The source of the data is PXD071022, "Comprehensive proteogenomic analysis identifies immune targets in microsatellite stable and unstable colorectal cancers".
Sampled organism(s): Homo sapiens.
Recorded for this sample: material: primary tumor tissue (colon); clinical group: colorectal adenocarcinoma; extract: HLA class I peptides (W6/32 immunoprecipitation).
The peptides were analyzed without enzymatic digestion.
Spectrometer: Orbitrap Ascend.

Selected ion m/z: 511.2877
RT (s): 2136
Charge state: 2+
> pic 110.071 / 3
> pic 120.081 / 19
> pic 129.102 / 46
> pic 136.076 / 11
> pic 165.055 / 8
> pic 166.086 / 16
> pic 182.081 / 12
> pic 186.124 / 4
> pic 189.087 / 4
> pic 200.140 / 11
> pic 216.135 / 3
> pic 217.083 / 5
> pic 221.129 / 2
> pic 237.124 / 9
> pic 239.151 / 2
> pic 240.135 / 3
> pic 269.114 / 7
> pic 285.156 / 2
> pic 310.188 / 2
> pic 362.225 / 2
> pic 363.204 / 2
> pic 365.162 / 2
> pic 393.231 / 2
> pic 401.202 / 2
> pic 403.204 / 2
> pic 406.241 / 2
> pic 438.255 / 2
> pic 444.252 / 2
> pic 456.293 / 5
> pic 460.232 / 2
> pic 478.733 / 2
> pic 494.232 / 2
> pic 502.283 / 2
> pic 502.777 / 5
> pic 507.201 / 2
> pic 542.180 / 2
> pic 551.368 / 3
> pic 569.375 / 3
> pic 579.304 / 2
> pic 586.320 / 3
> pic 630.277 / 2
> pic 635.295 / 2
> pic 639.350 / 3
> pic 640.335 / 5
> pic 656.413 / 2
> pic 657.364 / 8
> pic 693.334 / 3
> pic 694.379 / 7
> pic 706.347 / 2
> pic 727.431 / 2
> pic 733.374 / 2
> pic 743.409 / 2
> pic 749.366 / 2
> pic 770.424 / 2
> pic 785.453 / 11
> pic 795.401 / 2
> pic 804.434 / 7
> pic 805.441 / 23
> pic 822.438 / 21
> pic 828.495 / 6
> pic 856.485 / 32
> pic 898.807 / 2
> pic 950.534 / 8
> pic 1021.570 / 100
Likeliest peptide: AKQKISEAF 99%
Mods: none
Chemical formula: C46H76N12O14
Precursor error: +0.4 ppm
Explained intensity: 58%
Cleavages seen: 8 of 8
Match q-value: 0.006
Neutral mass: 1020.561 Da
Order not fixed by the main ion series: none
What each peak is: 120.08 F immonium, 166.09 y1, 200.14 b2, 237.12 y2, 310.19 b3-H2O, 393.23 b7^2+, 401.20 internal-ISEA, 403.20 y7-NH3^2+, 456.29 b4, 502.28 precursor-H2O^2+, 502.78 precursor-NH3^2+, 551.37 b5-H2O, 569.38 b5, 656.41 b6, 694.38 y6, 785.45 b7, 804.43 y7-H2O, 822.44 y7, 828.50 a8, 856.49 b8, 950.53 y8, 1021.57 precursor